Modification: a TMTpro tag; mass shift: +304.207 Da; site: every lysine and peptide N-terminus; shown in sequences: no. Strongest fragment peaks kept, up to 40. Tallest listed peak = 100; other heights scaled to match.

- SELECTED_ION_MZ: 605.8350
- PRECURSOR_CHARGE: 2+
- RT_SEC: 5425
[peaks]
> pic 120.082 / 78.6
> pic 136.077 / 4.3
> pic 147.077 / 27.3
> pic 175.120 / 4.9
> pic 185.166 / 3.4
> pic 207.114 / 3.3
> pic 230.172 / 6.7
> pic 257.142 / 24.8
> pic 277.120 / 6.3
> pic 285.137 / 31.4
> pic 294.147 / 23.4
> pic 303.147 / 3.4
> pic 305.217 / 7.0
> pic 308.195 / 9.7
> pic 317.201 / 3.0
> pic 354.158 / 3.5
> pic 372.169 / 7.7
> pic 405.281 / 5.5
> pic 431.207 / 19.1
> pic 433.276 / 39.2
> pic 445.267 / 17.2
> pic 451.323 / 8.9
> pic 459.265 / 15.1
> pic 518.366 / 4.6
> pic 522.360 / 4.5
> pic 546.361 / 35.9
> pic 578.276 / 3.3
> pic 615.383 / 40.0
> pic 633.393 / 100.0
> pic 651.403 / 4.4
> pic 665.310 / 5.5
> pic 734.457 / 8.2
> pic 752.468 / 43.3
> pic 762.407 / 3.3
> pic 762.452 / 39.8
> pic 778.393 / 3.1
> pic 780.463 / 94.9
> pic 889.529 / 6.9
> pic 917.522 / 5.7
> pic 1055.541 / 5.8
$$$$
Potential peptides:
1) QLSFHFQ | 99%
Mods: only the fixed ones
Calculated monoisotopic mass: 1209.6467 Da
Matched intensity: 88%
Cleavages seen: 6 of 6
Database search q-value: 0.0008
Protein's organism: Mus musculus
Measured neutral mass: 1209.655 Da
Residues the ladder does not order: none
Assigned peaks: 120.082 immonium F, 147.077 y(1), 257.142 internal FH-CO, 277.120 y(2)-NH3, 285.137 internal FH, 294.147 y(2), 305.217 cleaved tag, 354.158 internal SFH-H2O, 372.169 internal SFH, 405.281 a(1), 431.207 y(3), 433.276 b(1), 459.265 b(5)²⁺, 518.366 a(2), 546.361 b(2), 578.276 y(4), 615.383 b(3)-H2O, 633.393 b(3), 665.310 y(5), 752.468 a(4), 762.452 b(4)-H2O, 778.393 y(6), 780.463 b(4), 889.529 a(5), 917.522 b(5)

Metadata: The sample derives from Mus musculus. Sample conditions: run type: fraction series; material: hippocampus; fraction: 9. Proteins were digested with trypsin. Instrument used: Orbitrap Exploris 480. Fragmentation used: HCD.